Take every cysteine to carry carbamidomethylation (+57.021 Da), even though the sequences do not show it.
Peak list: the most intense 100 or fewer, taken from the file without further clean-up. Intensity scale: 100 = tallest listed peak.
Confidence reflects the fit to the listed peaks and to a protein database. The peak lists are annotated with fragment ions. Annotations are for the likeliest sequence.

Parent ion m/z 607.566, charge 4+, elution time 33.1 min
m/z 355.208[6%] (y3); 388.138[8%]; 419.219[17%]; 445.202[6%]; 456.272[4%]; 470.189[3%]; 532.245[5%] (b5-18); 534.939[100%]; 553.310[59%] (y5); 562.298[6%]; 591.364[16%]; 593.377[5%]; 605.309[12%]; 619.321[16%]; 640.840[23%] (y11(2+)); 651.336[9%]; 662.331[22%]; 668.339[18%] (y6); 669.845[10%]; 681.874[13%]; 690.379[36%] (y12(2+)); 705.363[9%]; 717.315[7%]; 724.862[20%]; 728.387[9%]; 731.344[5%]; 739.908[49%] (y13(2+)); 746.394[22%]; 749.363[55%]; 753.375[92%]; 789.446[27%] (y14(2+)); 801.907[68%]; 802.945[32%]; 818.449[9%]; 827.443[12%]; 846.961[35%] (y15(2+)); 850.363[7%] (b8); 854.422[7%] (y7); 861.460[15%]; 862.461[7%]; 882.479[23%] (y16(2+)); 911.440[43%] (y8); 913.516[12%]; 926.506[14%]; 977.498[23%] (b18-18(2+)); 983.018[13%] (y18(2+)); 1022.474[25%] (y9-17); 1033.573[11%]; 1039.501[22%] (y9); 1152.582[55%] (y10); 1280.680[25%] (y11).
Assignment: EIGYSNADVVVKLQGWDPTHAK
ID confidence: 0.99
Elemental formula: C109H167N29O34 | Calculated mass: 2426.2230 Da | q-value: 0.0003 | Observed mass: 2426.235 Da | Order not fixed by the main ion series: E1-Y4, S5-N6, P18-T19, H20-K22

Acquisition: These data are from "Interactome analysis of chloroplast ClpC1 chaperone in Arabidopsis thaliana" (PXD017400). Taxonomy: Arabidopsis thaliana. Peptides were produced with trypsin as the protease. Data were collected on Q Exactive.